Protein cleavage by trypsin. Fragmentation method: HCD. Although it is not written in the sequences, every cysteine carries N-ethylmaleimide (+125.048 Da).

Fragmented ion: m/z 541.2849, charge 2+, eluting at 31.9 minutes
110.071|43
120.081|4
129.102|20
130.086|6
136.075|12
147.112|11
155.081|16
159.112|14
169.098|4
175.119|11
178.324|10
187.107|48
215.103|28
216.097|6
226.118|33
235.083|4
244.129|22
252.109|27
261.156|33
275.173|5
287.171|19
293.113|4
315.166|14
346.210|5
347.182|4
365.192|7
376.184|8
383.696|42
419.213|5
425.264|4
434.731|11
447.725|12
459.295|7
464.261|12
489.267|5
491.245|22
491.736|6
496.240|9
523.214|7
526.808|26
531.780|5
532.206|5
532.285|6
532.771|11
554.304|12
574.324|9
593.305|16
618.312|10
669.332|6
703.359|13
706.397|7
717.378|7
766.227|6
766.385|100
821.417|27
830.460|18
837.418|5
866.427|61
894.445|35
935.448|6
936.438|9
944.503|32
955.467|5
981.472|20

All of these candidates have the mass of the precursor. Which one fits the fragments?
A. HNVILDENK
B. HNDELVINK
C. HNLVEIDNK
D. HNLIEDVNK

C

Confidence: 0.99
Ions assigned: Imm-H at 110.071, y1-18 at 129.102, y1-17 at 130.086, y1 at 147.112, b2-17 at 235.083, y2-17 at 244.129, b2 at 252.109, y2 at 261.156, b3-18 at 347.182, b3 at 365.192, y3 at 376.184, b4 at 464.261, y4 at 489.267, precursor-18(2+) at 532.285, precursor-17(2+) at 532.771, b5 at 593.305, y5 at 618.312, b6 at 706.397, y6 at 717.378, b7 at 821.417, y7 at 830.460, b8 at 935.448, y8 at 944.503